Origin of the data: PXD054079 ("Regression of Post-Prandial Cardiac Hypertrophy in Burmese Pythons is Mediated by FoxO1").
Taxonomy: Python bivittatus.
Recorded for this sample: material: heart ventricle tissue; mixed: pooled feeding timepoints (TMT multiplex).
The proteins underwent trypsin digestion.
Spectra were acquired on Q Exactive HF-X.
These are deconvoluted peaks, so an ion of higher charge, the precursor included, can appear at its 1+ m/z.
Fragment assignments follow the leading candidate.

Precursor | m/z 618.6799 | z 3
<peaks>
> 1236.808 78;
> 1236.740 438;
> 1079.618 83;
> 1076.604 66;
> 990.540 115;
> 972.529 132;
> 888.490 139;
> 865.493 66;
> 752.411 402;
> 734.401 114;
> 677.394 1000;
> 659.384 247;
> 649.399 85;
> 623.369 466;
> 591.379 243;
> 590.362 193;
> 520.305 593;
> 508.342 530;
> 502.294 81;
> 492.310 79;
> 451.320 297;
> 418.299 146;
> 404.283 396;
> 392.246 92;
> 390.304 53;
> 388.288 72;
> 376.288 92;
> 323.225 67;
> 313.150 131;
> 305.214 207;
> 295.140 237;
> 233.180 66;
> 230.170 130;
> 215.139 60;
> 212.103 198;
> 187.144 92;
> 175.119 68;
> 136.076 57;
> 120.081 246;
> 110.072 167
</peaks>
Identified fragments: 677.39: b(3); 508.34: y(2); 623.37: y(3); 752.41: y(4); 404.28: b(1); 451.32: y(1); 659.38: b(3)-H2O; 295.14: int. PNT-H2O; 305.21: cleaved tag; 212.10: int. PN; 590.36: b(2); 888.49: b(5); 313.15: int. PNT; 734.40: y(4)-H2O; 376.29: a(1); 187.14: int. TL-CO; 649.40: a(3); 865.49: y(5); 215.14: int. TL
Sequences that fit:
* (+304.21)-VWSPNTLEDGK(+304.21) (99%)
Molecular formula: C71[13C]14H134N16[15N]4O25
Calculated mass: 1853.0180 Da
Share of listed intensity explained: 62%
Bond coverage: 9 of 10
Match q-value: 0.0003
From protein: PDZ and LIM domain protein 4 (PDLIM4, A0A9F2R0F8)
Protein's organism: Python bivittatus
Observed mass: 1853.018 Da